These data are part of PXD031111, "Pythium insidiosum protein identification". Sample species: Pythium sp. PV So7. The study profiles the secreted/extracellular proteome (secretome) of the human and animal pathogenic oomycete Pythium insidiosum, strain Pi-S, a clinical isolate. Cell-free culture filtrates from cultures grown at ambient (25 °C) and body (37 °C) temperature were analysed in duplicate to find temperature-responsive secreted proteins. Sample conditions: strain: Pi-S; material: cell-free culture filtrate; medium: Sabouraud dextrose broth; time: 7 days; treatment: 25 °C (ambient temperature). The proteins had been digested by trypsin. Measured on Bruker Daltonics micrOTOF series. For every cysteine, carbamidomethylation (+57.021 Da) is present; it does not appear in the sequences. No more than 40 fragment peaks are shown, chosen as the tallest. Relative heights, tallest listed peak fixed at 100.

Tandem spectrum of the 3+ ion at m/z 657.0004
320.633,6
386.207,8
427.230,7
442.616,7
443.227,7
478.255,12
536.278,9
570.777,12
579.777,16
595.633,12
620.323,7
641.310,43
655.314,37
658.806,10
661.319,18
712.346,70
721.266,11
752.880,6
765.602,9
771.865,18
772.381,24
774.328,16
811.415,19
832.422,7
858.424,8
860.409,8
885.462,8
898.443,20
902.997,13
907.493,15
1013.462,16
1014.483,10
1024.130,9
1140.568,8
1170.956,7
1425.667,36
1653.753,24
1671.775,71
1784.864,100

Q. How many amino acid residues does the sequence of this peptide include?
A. Length: 18 residues.

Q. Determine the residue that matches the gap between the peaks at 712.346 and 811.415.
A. Difference 99.069, in line with valine (V) (residue mass 99.068).

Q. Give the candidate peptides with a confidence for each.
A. ALIESKNEADSVAYTTEK (confidence 99%)

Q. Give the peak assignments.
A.
ion	m/z
y16+	1784.86
y15+	1671.78
y6+	712.35
y5+	641.31
y15-H2O+	1653.75
y8+	898.44
y7+	811.42
y14++	771.87
y9+	1013.46
b11++	579.78
y4+	478.26
b11-H2O++	570.78
b10++	536.28
b8+	885.46
b11-H2O+	1140.57
b8++	443.23
b12-H2O++	620.32